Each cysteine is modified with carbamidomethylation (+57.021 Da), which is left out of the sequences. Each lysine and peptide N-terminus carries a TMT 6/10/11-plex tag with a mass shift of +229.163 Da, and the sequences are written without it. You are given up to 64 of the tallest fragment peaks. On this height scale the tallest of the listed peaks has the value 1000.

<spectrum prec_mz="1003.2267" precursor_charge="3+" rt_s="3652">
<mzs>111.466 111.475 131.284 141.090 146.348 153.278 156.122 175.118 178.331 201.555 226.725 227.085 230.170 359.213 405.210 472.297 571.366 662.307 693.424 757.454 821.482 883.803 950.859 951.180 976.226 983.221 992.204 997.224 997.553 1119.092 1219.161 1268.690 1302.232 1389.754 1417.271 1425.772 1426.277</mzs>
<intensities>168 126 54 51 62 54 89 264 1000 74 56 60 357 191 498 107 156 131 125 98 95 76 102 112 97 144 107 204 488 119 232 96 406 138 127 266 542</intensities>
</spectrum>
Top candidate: ELVSLKQEQQAFKEAADTER
Reliability: 0.99
Also possible: nothing close
Mods: only the fixed ones | Calculated mass: 3006.6594 Da | Precursor error: -0.4 ppm | Bonds covered: 10 of 19 | Protein: Cytoskeleton-associated protein 4 (CKAP4, Q07065) | Residues the ladder does not order: S4-L5, K6-E8, A11-E14, A15-D17, T18-E19
Fragment matches: 175.118 (y1), 405.210 (y3), 662.307 (y6), 1119.092 (y15++), 1219.161 (y17++), 1268.690 (y18++), 359.213 (b1), 472.297 (b2), 571.366 (b3), 693.424 (b8++), 757.454 (b9++), 821.482 (b10++), 1302.232 (b17++), 1417.271 (b19++), 997.224 (precursor-H2O+++), 997.553 (precursor-NH3+++), 230.170 (intact tag)

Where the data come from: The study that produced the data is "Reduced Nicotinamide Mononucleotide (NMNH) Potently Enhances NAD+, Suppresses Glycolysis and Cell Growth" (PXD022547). The sample under study is from Homo sapiens. Recorded for this sample: material: cultured cells. The peptides come from proteins digested with trypsin. MS instrument: Orbitrap Fusion Lumos | fragmentation: HCD.